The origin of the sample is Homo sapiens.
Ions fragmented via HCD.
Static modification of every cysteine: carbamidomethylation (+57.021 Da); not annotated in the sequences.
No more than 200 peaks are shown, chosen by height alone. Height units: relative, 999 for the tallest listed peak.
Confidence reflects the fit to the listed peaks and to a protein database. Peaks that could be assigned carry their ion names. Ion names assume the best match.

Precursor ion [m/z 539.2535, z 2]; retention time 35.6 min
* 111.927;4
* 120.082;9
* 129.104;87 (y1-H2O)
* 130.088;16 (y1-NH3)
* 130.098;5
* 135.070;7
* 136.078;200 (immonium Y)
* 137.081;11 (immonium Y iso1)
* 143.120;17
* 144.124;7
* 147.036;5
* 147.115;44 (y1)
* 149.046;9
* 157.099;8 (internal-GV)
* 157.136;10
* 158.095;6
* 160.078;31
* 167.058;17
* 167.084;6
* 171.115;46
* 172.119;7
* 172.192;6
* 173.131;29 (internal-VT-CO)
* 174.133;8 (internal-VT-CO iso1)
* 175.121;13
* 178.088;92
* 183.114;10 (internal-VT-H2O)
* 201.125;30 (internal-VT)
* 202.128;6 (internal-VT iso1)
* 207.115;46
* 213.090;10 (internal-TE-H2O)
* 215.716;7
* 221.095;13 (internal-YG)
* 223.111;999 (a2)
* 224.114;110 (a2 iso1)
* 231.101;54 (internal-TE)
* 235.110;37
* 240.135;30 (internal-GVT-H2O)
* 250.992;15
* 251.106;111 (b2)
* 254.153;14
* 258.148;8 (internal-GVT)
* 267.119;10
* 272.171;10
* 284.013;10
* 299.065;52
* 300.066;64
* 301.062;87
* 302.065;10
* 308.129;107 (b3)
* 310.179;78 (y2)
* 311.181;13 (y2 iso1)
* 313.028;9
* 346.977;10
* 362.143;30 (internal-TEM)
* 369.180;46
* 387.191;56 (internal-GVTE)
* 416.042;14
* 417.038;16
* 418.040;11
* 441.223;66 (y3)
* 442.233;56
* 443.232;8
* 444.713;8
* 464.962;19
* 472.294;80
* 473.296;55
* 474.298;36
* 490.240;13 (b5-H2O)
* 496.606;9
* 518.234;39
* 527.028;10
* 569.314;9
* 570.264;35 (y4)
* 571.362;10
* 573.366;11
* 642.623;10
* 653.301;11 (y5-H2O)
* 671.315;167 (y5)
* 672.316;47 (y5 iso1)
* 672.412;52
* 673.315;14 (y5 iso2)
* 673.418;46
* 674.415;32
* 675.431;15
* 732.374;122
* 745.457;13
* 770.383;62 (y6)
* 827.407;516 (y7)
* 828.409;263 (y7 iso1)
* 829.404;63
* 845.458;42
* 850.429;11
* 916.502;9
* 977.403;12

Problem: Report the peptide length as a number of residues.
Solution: Residues: 9.

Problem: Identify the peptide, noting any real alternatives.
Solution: SYGVTEMYK
Probability: 99%
Close rivals: none

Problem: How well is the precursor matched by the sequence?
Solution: Calculation gives m/z 539.2497, hence an error of +7.0 ppm.